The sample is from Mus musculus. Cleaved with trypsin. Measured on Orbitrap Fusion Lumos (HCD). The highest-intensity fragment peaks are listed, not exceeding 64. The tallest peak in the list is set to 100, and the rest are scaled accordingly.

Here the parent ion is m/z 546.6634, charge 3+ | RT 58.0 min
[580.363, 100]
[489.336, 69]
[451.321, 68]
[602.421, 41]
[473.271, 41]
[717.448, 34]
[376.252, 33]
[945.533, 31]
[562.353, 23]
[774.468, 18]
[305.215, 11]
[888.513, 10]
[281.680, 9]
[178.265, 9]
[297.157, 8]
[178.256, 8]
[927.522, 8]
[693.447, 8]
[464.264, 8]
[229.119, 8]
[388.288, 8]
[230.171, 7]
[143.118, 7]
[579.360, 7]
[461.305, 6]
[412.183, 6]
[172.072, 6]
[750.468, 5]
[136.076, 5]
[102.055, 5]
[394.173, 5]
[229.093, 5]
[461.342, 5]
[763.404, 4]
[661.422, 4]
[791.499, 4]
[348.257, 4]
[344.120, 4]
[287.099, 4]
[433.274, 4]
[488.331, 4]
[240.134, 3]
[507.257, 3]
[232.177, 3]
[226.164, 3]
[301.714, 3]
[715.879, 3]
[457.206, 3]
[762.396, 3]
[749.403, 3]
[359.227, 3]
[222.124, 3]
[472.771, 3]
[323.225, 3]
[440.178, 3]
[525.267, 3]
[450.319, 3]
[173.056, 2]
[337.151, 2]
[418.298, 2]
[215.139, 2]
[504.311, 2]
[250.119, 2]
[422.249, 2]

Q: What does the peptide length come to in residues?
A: Residues: 10.

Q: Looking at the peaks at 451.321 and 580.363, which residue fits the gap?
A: Measured gap 129.042 versus residue mass 129.043: a match to glutamate (E).

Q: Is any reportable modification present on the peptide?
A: Yep: a TMTpro tag on the N-terminus and a TMTpro tag on K10.

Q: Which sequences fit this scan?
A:
1. [TMTpro]-AILDGNGLEK[TMTpro], probability 0.99

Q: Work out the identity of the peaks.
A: {"imm. E": 102.055, "internal-GN": 172.072, "internal-DG": 173.056, "y1^2+": 226.164, "internal-GNG": 229.093, "internal-LD": 229.119, "y2-H2O^2+": 281.680, "internal-DGN": 287.099, "tag ion": 305.215, "internal-DGNG": 344.120, "a1": 348.257, "b1": 376.252, "y1": 451.321, "a2": 461.342, "b2": 489.336, "y2-H2O": 562.353, "y2": 580.363, "b3": 602.421, "y3": 693.447, "b4": 717.448, "y4": 750.468, "b5": 774.468, "b6": 888.513, "b7-H2O": 927.522, "b7": 945.533}

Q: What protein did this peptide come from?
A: Prostaglandin reductase 2 (Ptgr2, Q8VDQ1), residues 107 to 116.

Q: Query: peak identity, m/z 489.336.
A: Assignment for m/z 489.336: b2, i.e. the first 2 residues (AI), charge 1+.